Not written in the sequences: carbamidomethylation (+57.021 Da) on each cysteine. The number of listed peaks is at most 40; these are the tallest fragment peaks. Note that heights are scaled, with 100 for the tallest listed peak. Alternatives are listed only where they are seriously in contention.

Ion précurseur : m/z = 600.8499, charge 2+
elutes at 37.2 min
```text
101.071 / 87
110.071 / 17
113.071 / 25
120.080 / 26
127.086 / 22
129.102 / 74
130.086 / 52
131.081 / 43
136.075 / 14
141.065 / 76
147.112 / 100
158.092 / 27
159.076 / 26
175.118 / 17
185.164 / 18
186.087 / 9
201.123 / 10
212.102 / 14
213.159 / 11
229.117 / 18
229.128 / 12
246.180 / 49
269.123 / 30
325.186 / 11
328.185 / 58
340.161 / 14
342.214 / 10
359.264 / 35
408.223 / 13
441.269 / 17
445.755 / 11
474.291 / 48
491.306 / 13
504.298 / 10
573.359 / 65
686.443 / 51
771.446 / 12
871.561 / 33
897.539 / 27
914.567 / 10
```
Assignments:
y_1+ +K 147.112
y_2+ +V 246.180
y_3+ +L 359.264
y_4+ +D 474.291
y_5+ +V 573.359
y_6+ +I 686.443
y_8+ +GK(carb) 914.567
b_2+ +GT 159.076
y_1-H2O+ 129.102
y_1-NH3+ 130.086
y_8-NH3+ 897.539
b_2-H2O+ 141.065
b_3-H2O+ 269.123
a_2+ 131.081
internal QG-CO 158.092
internal IV-CO 185.164
internal QG 186.087
internal DL-CO 201.123
internal IV 213.159
internal DL 229.117
internal GK(carb) 229.128
internal IVD 328.185
internal GK(carb)I 342.214
internal IVDL 441.269
immonium Q 101.071
Possible sequences: {"GTQGK(carb)IVDLVK": "80%", "(carb)-GTQGKIVDLVK": "20%"}
The peaks do not settle the modification site.
Protein: Alpha-1-antitrypsin (SERPINA1, P01009)
Position in protein: 188-198
Taxon: Homo sapiens
Neutral mass: 1199.685 Da

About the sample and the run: organism=Homo sapiens. Proteins were cut into peptides with trypsin. Precursors were fragmented using HCD.